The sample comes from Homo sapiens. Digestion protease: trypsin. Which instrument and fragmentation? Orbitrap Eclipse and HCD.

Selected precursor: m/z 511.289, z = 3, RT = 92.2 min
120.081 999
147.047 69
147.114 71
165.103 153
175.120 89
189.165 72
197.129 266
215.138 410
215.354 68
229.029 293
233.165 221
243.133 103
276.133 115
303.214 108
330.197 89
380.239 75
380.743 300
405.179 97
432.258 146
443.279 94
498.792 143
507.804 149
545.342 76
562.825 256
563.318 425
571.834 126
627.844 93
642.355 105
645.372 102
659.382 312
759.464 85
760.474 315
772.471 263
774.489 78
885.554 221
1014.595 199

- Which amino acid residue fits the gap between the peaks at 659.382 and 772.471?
  Here the gap is 113.089, a match for leucine or isoleucine (L/I) with its residue mass of 113.084.

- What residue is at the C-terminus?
  Arginine, symbol R.

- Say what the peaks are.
  175.120 = y1 +R, 303.214 = y2 +K, 432.258 = y3 +E, 545.342 = y4 +L, 659.382 = y5 +N, 330.197 = y5^2, 772.471 = y6 +L, 885.554 = y7 +L, 443.279 = y7^2, 1014.595 = y8 +E, 507.804 = y8^2, 571.834 = y9^2 +Q, 645.372 = y10^2 +F, 243.133 = b2 +EL, 642.355 = y5-NH3, 498.792 = y8-H2O^2, 562.825 = y9-H2O^2, 563.318 = y9-NH3^2, 215.138 = a2, 276.133 = int(FQ), 405.179 = int(FQE), 120.081 = F immonium

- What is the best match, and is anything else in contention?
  {"ELFQELLNLEKR": "99%"}